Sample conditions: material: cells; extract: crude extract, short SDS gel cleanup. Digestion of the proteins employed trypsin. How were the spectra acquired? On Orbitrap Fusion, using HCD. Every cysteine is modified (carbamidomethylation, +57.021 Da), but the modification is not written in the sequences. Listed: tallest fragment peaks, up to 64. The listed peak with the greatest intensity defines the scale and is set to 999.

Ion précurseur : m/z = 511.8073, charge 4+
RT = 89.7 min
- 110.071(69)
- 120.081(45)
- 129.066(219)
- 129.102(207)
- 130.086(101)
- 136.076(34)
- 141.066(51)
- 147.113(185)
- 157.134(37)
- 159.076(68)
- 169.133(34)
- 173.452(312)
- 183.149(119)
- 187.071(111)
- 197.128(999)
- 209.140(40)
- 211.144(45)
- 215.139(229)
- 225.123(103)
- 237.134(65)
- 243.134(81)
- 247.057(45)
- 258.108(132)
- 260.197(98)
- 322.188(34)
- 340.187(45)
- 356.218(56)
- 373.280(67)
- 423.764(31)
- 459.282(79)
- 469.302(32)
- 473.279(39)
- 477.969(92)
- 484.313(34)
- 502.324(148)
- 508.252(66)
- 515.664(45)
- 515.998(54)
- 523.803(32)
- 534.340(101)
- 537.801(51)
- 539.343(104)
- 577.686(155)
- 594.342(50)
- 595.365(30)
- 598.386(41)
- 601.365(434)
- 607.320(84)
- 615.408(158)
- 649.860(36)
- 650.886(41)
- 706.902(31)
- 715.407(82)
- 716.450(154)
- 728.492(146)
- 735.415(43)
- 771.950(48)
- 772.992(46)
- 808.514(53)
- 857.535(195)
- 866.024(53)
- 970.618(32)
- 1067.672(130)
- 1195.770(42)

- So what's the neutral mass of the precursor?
  Result 2043.200 Da; calc: (m/z − 1.00728) × 4.

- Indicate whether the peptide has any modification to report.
  Nope.

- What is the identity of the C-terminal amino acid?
  Lysine (K)

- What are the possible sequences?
  EIADALHVKPIELLELLK (0.99)

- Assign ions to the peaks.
  147.113 (y(1)) | 260.197 (y(2)) | 373.280 (y(3)) | 502.324 (y(4)) | 615.408 (y(5)) | 728.492 (y(6)) | 857.535 (y(7)) | 970.618 (y(8)) | 1067.672 (y(9)) | 534.340 (y(9) 2+) | 1195.770 (y(10)) | 598.386 (y(10) 2+) | 716.450 (y(12) 2+) | 477.969 (y(12) 3+) | 772.992 (y(13) 2+) | 515.664 (y(13) 3+) | 808.514 (y(14) 2+) | 539.343 (y(14) 3+) | 866.024 (y(15) 2+) | 577.686 (y(15) 3+) | 601.365 (y(16) 3+) | 243.134 (b(2)) | 537.801 (b(10) 2+) | 594.342 (b(11) 2+) | 715.407 (b(13) 2+) | 771.950 (b(14) 2+) | 129.102 (y(1)-H2O) | 130.086 (y(1)-NH3) | 484.313 (y(4)-H2O) | 225.123 (b(2)-H2O) | 649.860 (b(12)-H2O 2+) | 215.139 (a(2)) | 159.076 (internal AD-CO) | 183.149 (internal PI-CO) | 187.071 (internal AD) | 209.140 (internal HV-CO) | 211.144 (internal PI) | 237.134 (internal HV) | 258.108 (internal ADA) | 322.188 (internal ALH) | 340.187 (internal PIE) | 356.218 (internal IEL) | 469.302 (internal IELL) | 110.071 (imm. H) | 515.998 (y(13) 3+ M+1)

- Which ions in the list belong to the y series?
  y1, y2, y3, y4, y5, y6, y7, y8, y9, y10, y12, y13, y14, y15 and y16.

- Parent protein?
  Flavinylation-associated cytochrome domain-containing protein (SMUL_0391, A0AA86DX70, Sulfurospirillum multivorans), residues 249 to 266.

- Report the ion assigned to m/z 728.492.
  That peak, m/z 728.492, is y(6): the last 6 residues (LLELLK), charge 1+.

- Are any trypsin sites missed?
  No site was missed.